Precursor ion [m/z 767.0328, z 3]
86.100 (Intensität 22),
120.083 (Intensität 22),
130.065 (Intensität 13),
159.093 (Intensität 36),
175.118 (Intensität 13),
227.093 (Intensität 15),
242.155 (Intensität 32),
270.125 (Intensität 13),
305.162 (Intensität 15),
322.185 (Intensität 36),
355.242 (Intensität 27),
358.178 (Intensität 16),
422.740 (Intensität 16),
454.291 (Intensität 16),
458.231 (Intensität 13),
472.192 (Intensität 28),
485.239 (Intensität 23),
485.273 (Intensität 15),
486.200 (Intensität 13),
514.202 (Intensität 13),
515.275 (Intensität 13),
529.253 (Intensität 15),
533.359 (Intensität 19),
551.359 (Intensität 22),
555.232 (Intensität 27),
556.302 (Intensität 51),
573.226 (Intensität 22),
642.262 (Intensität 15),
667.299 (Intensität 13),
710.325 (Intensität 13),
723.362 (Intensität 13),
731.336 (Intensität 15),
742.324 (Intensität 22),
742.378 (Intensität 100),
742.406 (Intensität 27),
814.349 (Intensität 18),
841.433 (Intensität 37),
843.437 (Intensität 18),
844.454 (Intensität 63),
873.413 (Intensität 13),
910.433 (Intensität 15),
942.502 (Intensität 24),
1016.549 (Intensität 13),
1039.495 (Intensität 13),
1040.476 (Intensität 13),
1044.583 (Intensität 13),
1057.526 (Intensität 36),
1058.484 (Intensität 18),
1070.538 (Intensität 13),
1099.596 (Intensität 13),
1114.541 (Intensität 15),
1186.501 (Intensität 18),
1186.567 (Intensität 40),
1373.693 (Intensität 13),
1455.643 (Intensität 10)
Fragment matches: y1 +R 175.118 | y2 +F 322.185 | y4 +AY 556.302 | y5 +W 742.378 | y6 +V 841.433 | y7 +T 942.502 | y8 +D 1057.526 | y8++ 529.253 | y9 +E 1186.567 | b2 +QL 242.155 | b3 +L 355.242 | b5 +PV 551.359 | y2-NH3 305.162 | y8-H2O 1039.495 | y8-NH3 1040.476 | y11-H2O 1455.643 | b8-NH3 910.433 | internal PVC[+57.0215]D 472.192 | imm. L/I 86.100 | imm. F 120.083 | imm. W 159.093
Peptide call: QLLPVC[+57.0215]DTWEDTVWAYFR [high]
Modified residues: carbamidomethylation on C6
Bonds covered: 11 of 17
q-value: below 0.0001
From protein: Nuclear pore complex protein Nup107 (NUP107, P57740)
Position in protein: 437-454
Species: Homo sapiens
Precursor neutral mass: 2298.077 Da
Order not shown by the fragments: Q1-L2, P4-V5, C6-W9, A15-Y16

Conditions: This one is from Homo sapiens. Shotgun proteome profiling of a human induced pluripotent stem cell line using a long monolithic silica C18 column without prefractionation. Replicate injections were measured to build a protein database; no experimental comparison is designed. Recorded for this sample: material: induced pluripotent stem cells; strain: 32R1-P32. Cleavage enzyme: trypsin. Instrument used: TripleTOF 5600.